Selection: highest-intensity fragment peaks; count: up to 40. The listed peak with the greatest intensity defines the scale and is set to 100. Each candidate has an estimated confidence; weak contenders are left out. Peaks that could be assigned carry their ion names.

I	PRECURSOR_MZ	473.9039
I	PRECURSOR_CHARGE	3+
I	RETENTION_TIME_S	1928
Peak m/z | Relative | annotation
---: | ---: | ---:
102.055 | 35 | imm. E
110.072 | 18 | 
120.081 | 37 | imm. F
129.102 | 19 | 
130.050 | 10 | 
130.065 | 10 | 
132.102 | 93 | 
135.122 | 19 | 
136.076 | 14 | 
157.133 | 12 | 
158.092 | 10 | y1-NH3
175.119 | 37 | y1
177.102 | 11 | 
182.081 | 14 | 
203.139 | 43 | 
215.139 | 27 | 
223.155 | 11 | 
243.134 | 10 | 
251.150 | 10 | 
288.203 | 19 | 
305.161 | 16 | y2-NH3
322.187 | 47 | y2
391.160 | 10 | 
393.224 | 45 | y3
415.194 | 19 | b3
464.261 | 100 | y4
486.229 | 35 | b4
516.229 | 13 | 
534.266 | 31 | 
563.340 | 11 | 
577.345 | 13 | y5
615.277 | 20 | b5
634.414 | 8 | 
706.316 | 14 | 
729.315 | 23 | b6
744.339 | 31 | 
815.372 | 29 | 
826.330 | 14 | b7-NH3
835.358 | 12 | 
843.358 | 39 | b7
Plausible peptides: {"REEAENNLAAFR": 0.99}
Formula: C59H94N20O21 | Bond coverage: 9 of 11 | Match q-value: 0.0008 | Taxon: Mus musculus | Neutral mass: 1418.690 Da

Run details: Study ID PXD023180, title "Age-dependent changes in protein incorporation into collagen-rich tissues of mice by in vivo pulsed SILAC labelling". Species of origin: Mus musculus. The digest was prepared with trypsin. Acquired with HCD fragmentation.